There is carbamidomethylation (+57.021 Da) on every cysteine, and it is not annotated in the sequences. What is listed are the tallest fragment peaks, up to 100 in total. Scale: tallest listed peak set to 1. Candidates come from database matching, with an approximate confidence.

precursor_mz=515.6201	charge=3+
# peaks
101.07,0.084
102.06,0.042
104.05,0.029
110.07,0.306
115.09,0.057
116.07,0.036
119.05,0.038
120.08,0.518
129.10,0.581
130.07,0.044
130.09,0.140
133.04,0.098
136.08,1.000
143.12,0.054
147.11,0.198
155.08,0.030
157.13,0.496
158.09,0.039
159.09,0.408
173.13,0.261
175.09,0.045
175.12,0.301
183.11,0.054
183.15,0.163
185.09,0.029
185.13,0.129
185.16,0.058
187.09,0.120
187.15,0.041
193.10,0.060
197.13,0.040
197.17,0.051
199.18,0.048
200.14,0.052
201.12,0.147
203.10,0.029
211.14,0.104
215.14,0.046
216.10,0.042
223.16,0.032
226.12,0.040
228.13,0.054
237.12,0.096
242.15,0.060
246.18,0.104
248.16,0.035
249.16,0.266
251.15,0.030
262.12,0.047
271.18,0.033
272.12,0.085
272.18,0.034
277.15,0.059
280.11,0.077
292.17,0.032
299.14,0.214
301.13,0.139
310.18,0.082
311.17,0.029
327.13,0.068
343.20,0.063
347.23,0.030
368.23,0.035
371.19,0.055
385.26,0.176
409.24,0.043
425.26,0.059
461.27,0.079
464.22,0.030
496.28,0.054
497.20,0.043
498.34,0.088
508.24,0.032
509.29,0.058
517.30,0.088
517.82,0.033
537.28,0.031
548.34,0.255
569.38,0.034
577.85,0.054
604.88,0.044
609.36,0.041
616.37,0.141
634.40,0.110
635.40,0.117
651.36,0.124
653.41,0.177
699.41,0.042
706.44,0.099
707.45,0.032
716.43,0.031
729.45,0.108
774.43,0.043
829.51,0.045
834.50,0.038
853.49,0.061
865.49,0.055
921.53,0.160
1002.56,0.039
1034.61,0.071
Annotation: y1 175.12; y3 385.26; y4 498.34; y5 635.40; y6 706.44; y7 834.50; y8 921.53; y8^2+ 461.27; y9 1034.61; y9^2+ 517.82; b2 185.13; y1-NH3 158.09; y2-NH3 271.18; y3-NH3 368.23; y7-NH3^2+ 409.24; a2 157.13; Imm-Q 101.07; Imm-H 110.07; Imm-Y 136.08
Proposed peptide: ALYYLSQAHLPLR - fairly confident, 90%
Formula: C73H113N19O18 | Calculated mass: 1543.8511 Da | Precursor mass error: -8.2 ppm | Matched intensity: 32% | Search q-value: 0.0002 | Organism: Neurospora crassa | Observed mass: 1543.838 Da | Order not shown by the fragments: A1-L2, P11-L12

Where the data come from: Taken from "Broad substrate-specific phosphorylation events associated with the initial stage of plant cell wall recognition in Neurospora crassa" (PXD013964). Sample organism: Neurospora crassa. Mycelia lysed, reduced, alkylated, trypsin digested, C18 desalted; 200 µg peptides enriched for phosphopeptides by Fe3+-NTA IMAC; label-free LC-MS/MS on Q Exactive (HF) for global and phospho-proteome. Sample conditions: strain: FGSC 2489; genotype: wild type; medium: Vogel's salts, pre-grown on 2% sucrose; treatment: D-galacturonic acid + L-rhamnose; dose: 1 mM each; time: 2 minute. Enzymatic digestion was performed using trypsin.